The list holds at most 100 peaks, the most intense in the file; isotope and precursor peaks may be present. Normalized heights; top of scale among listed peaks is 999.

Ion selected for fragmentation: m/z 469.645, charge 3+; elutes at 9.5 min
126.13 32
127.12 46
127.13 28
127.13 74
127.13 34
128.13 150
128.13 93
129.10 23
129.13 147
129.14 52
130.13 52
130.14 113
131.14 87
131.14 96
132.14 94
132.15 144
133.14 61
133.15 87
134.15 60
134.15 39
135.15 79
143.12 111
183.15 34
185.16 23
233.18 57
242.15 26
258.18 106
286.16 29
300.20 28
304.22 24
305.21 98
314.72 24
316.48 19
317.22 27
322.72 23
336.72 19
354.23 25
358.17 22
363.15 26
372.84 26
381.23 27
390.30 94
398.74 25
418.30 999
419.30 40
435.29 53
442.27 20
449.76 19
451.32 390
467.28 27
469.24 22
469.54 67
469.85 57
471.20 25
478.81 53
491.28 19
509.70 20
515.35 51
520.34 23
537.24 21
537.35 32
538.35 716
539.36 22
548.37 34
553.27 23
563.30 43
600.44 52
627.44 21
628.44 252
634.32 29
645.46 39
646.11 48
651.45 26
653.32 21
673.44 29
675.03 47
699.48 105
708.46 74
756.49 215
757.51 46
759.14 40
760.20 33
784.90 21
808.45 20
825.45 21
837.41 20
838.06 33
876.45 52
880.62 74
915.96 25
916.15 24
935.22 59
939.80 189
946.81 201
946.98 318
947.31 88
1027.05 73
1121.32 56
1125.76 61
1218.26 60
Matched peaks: y1 +K(tmtpro) (451.32), y2 +S (538.35), y3 +L (651.45), y4 +G (708.46), b1 +(tmtpro)-I (418.30), b2 +P (515.35), b3 +L (628.44), b4 +A (699.48), b5 +G (756.49), y2-H2O (520.34), y3-H2O(2+) (317.22), a1 (390.30), a3 (600.44), cleaved tag (305.21), tag reporter (126.13), tag reporter (127.12), tag reporter (127.13), tag reporter (127.13), tag reporter (127.13), tag reporter (128.13), tag reporter (128.13), tag reporter (129.13), tag reporter (129.14), tag reporter (130.13), tag reporter (130.14), tag reporter (131.14), tag reporter (131.14), tag reporter (132.14), tag reporter (132.15), tag reporter (133.14), tag reporter (133.15), tag reporter (134.15), tag reporter (134.15), tag reporter (135.15), b1 isotope (419.30)
First choice: (tmtpro)-IPLAGLSK(tmtpro)
Posterior probability: 0.99
Modifications: a TMTpro tag on the N-terminus and a TMTpro tag on K8
Theoretical neutral mass: 1405.9154 Da
Intensity explained: 61%
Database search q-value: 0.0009
Protein: Rap1 GTPase-activating protein 2 (RAP1GAP2, Q684P5)
Taxon: Homo sapiens
Observed mass: 1405.913 Da
Order not fixed by the main ion series: none

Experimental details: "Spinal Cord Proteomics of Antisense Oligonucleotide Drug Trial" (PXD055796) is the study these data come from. Sample: Homo sapiens. Conditions of this sample: run type: fraction series; material: spinal cord tissue; extract: high-pH reversed-phase peptide fraction; fraction: 43. Digest: trypsin. The spectra come from Orbitrap Astral, and fragmentation was by HCD.